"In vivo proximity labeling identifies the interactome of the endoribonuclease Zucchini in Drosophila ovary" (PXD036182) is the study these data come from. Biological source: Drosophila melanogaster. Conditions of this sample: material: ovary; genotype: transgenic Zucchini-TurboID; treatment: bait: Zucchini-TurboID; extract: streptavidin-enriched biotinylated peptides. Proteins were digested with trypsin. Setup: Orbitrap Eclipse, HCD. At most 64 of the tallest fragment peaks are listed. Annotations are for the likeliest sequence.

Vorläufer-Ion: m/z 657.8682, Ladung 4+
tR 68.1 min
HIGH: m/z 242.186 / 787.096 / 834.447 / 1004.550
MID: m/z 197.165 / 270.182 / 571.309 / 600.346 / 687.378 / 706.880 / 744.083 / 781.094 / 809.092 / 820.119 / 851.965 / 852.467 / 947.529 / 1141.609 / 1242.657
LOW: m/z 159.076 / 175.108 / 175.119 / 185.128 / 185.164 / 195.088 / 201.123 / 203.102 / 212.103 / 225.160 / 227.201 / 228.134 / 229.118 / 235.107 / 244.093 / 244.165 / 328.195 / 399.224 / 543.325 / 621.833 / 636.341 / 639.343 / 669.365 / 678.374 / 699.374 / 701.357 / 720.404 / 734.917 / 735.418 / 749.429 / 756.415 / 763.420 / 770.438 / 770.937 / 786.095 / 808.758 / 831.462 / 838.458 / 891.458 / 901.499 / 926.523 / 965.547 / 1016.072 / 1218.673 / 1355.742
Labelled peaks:
mz,ion
242.186,a2
1004.550,y10
787.096,y23+++
834.447,y8
687.378,y7
571.309,y11++
744.083,y22+++
852.467,y16++ iso1
820.119,y24+++
600.346,y6
851.965,y16++
270.182,b2
1141.609,y11
947.529,y9
1242.657,y12
901.499,y17++
543.325,y5
770.937,y15++ iso1
678.374,y13++
621.833,y12++
201.123,internal IS
770.438,y15++
399.224,b3
175.119,y1
965.547,y18++
1016.072,y19++
1355.742,y13
720.404,y21+++
1218.673,b24-H2O++
669.365,y7-H2O
735.418,b14-H2O++
185.128,internal AI
235.107,internal YA
926.523,b9
229.118,internal VE
195.088,internal HG
699.374,b7
734.917,y14++
Best hit: [+57.0215]-LVEAGATKVYAILTHGIFSGPAISR - 75%